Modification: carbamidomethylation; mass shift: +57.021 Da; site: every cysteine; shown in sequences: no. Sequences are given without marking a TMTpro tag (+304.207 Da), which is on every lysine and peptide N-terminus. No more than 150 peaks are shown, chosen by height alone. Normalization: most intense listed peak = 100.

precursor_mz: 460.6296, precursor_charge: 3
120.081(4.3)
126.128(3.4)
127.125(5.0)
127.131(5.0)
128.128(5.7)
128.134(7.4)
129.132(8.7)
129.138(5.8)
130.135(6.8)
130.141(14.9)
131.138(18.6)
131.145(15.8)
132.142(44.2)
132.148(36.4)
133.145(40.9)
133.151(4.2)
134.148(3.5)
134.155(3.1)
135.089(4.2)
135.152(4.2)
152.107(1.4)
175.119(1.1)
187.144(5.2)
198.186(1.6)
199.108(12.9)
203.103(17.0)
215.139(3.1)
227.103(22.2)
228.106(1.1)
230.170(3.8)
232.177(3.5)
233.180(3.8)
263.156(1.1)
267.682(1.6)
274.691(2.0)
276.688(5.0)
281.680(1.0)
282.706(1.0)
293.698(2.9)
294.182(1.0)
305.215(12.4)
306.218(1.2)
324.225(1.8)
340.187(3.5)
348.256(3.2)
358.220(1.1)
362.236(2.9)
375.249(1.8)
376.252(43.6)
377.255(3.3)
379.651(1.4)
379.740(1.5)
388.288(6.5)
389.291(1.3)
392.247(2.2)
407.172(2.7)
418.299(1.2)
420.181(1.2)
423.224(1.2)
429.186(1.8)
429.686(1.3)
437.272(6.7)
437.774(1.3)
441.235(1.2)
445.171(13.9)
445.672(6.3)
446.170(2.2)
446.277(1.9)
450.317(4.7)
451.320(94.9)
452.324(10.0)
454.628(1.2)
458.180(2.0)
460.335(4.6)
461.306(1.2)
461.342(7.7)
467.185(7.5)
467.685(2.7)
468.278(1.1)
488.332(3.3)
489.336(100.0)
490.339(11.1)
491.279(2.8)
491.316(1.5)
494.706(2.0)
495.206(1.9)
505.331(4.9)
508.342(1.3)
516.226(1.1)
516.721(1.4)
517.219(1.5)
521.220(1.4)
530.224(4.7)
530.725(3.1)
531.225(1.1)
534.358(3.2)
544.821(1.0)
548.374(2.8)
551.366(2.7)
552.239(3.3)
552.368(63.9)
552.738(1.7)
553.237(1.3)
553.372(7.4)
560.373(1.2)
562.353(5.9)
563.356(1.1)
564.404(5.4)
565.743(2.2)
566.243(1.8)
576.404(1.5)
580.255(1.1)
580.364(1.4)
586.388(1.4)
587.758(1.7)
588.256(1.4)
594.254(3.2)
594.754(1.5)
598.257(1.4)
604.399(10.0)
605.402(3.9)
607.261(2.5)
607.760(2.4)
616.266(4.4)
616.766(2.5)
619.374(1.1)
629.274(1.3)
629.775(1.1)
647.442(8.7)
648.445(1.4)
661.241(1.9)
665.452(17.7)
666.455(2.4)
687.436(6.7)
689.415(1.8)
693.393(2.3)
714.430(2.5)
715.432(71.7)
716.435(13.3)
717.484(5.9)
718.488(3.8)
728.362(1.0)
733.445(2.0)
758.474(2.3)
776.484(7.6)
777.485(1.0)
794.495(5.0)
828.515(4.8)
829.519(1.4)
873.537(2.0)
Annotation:
y1 +K	451.320
y2 +T	552.368
y2 2+	276.688
y3 +L	665.452
y4 +E	794.495
y5 2+ +P	446.277
b1 +A	376.252
b2 +L	489.336
b3 +P	586.388
b4 +E	715.432
b5 +L	828.515
y2-H2O	534.358
y2-H2O 2+	267.682
y3-H2O	647.442
y3-H2O 2+	324.225
y4-H2O	776.484
y5-H2O	873.537
y5-H2O 2+	437.272
a1	348.256
a4	687.436
p-H2O 3+	454.628
internal LT-CO	187.144
internal PE-CO	199.108
internal LT	215.139
internal PE	227.103
internal LPE	340.187
internal PELT	441.235
intact tag	305.215
tag reporter	126.128
tag reporter	127.125
tag reporter	127.131
tag reporter	128.128
tag reporter	128.134
tag reporter	129.132
tag reporter	129.138
tag reporter	130.135
tag reporter	130.141
tag reporter	131.138
tag reporter	131.145
tag reporter	132.142
tag reporter	132.148
tag reporter	133.145
tag reporter	133.151
tag reporter	134.148
tag reporter	134.155
tag reporter	135.152
internal PE isotope	228.106
intact tag isotope	306.218
b1 isotope	377.255
y5-H2O 2+ isotope	437.774
y1 isotope	452.324
b2 isotope	490.339
y2 isotope	553.372
y3-H2O isotope	648.445
y3 isotope	666.455
b4 isotope	716.435
y4-H2O isotope	777.485
b5 isotope	829.519
Possible identities:
1) ALPELTK (confidence 50%)
2) AIPELTK (confidence 50%)

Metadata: Species: Mus musculus. Sample conditions: extract: streptavidin-enriched biotinylated proteins; fraction: fraction 7. The proteins had been digested by trypsin. Acquired with HCD fragmentation.